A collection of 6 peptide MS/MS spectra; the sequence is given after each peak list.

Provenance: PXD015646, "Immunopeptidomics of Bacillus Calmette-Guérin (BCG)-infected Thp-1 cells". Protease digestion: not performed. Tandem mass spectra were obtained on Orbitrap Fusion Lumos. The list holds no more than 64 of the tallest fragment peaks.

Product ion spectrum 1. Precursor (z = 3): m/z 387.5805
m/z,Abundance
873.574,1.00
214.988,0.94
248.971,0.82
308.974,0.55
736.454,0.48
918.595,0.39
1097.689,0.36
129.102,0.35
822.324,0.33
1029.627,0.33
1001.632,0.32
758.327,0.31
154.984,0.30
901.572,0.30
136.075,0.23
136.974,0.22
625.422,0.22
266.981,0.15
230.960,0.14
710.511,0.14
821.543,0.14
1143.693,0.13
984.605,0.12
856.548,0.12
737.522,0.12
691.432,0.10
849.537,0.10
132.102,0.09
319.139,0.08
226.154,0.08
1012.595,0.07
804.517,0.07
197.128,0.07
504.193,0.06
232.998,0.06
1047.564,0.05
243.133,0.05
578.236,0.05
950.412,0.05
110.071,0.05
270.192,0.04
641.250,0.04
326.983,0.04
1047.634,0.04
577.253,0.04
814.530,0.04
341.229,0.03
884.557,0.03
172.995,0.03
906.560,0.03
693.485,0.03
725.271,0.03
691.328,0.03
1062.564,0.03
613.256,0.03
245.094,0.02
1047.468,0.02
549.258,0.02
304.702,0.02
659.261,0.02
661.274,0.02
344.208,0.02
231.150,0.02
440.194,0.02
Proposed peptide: RLAKRLYQL (prob. 90%)
Annotated peaks: 873.57 -> a7 | 1029.63 -> b8 | 1001.63 -> a8 | 901.57 -> b7 | 136.08 -> Y immonium | 625.42 -> b5 | 132.10 -> y1 | 1012.60 -> b8-NH3 | 243.13 -> y2-NH3 | 270.19 -> b2 | 341.23 -> b3 | 304.70 -> b5-NH3++

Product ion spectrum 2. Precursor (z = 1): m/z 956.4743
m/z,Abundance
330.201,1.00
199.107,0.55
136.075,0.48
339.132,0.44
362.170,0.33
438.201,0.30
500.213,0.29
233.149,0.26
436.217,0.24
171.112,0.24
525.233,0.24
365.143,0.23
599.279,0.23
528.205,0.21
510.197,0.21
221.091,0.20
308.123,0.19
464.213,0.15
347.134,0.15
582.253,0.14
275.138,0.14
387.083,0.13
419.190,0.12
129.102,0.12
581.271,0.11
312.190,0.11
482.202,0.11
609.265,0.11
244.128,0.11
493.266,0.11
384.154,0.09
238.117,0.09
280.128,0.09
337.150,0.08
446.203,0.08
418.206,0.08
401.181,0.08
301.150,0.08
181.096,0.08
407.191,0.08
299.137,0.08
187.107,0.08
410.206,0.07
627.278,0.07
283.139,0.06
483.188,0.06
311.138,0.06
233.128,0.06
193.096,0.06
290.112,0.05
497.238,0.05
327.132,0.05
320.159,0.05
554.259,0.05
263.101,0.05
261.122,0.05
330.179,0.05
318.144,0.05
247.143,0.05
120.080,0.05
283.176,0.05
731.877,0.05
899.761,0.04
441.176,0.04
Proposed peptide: YGVSGYPTL (prob. 99%)
Annotated peaks: 330.20 -> y3 | 136.08 -> Y immonium | 362.17 -> YPT internal | 233.15 -> y2 | 436.22 -> a5 | 599.28 -> a6 | 221.09 -> b2 | 308.12 -> SGY internal | 464.21 -> b5 | 419.19 -> GYPT internal | 312.19 -> y3-H2O | 609.27 -> b6-H2O | 244.13 -> GVS internal | 493.27 -> y4 | 446.20 -> b5-H2O | 301.15 -> GVSG internal | 407.19 -> b4 | 627.28 -> b6 | 193.10 -> a2 | 290.11 -> SGY-H2O internal | 320.16 -> b3 | 318.14 -> GYP internal

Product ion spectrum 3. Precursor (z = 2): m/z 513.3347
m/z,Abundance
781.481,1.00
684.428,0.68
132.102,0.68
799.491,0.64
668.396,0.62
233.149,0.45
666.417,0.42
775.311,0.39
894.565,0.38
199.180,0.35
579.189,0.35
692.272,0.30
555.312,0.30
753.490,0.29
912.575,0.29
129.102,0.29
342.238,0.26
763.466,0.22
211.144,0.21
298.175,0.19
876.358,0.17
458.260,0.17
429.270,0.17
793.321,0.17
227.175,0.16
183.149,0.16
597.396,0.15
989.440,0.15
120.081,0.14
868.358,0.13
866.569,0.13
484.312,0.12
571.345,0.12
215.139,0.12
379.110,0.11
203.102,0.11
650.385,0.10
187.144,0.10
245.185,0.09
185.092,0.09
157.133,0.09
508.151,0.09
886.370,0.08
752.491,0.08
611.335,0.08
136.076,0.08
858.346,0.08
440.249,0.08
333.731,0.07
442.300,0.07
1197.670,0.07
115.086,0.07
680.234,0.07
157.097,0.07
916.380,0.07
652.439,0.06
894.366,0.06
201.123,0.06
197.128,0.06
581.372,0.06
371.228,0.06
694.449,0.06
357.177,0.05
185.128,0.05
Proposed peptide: ILKEISPLL (prob. 99%)
Annotated peaks: 781.48 -> b7 | 684.43 -> b6 | 132.10 -> y1 | 799.49 -> y7 | 666.42 -> b6-H2O | 894.57 -> b8 | 199.18 -> a2 | 753.49 -> a7 | 912.58 -> y8 | 342.24 -> y3 | 763.47 -> b7-H2O | 211.14 -> PL internal | 298.18 -> ISP internal | 458.26 -> KEIS internal | 429.27 -> y4 | 227.18 -> b2 | 183.15 -> PL-CO internal | 597.40 -> b5 | 866.57 -> a8 | 484.31 -> b4 | 245.19 -> y2 | 185.09 -> SP internal | 157.10 -> SP-CO internal | 201.12 -> IS internal | 371.23 -> LKE internal

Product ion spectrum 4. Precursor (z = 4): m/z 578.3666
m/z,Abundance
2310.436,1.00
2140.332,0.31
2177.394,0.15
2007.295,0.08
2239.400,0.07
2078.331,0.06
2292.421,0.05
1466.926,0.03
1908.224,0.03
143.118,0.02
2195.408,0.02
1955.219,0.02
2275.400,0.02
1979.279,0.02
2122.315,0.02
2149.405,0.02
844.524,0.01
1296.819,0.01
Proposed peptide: AVGKNKRLTKGGKKGAKKKVVD (prob. 90%)
Annotated peaks: 2310.44 -> parent | 2140.33 -> y20 | 2177.39 -> b21 | 2239.40 -> y21 | 2078.33 -> b20 | 1466.93 -> b14 | 143.12 -> a2 | 1955.22 -> y18 | 1979.28 -> b19 | 2122.32 -> y20-H2O | 2149.41 -> a21 | 844.52 -> y8

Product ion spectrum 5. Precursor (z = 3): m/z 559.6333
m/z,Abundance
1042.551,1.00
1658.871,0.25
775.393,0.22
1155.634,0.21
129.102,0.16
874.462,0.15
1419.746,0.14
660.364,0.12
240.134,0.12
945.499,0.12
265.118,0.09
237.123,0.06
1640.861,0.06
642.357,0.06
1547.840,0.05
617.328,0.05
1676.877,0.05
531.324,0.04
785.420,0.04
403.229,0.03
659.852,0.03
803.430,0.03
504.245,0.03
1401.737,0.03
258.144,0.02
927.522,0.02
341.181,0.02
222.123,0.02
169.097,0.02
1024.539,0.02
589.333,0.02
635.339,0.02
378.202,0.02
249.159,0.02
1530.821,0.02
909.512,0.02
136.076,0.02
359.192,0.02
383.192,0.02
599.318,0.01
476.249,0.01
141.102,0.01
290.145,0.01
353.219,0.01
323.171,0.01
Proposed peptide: EKTYLPAVDEKLRD (prob. 99%)
Annotated peaks: 1042.55 -> y9 | 775.39 -> y6 | 1155.63 -> y10 | 874.46 -> y7 | 1419.75 -> y12 | 660.36 -> y5 | 240.13 -> b2-H2O | 945.50 -> y8 | 265.12 -> TY internal | 237.12 -> TY-CO internal | 642.36 -> y5-H2O | 1547.84 -> y13 | 617.33 -> b5-H2O | 1676.88 -> parent | 531.32 -> y4 | 785.42 -> b7-H2O | 403.23 -> y3 | 659.85 -> y11++ | 803.43 -> b7 | 504.25 -> b4-H2O | 1401.74 -> y12-H2O | 258.14 -> b2 | 341.18 -> b3-H2O | 169.10 -> PA internal | 1024.54 -> y9-H2O | 635.34 -> b5 | 378.20 -> TYL internal | 1530.82 -> y13-NH3 | 136.08 -> Y immonium | 359.19 -> b3 | 383.19 -> PAVD internal | 141.10 -> PA-CO internal | 290.15 -> y2

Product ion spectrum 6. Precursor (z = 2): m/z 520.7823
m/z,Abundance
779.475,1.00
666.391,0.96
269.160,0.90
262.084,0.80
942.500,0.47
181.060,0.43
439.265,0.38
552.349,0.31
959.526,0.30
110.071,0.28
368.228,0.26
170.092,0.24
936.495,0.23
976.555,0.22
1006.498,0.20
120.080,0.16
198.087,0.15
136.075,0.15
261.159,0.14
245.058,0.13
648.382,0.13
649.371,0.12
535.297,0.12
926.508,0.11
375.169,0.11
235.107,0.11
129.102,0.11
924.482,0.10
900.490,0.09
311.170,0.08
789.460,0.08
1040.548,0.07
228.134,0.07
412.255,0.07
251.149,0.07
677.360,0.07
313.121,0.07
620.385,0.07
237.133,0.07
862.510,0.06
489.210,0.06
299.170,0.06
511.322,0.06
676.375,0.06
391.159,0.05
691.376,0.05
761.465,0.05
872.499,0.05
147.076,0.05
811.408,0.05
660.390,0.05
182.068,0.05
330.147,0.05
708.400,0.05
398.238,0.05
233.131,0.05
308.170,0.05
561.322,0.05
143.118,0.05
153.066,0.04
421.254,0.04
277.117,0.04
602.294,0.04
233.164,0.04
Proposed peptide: NM(+15.99)LNLAVHL (prob. 99%)
Annotated peaks: 779.48 -> y7 | 666.39 -> y6 | 269.16 -> y2 | 262.08 -> b2 | 439.27 -> y4 | 552.35 -> y5 | 110.07 -> H immonium | 368.23 -> y3 | 198.09 -> b2-CH4SO | 245.06 -> b2-NH3 | 649.37 -> y6-NH3 | 926.51 -> y8 | 375.17 -> b3 | 311.17 -> b3-CH4SO | 1040.55 -> parent | 228.13 -> LN internal | 412.26 -> LNLA internal | 251.15 -> y2-H2O | 237.13 -> VH internal | 862.51 -> y8-CH4SO | 489.21 -> b4 | 299.17 -> NLA internal | 708.40 -> b7-CH4SO | 398.24 -> NLAV internal | 308.17 -> AVH internal | 421.25 -> y4-H2O | 602.29 -> b5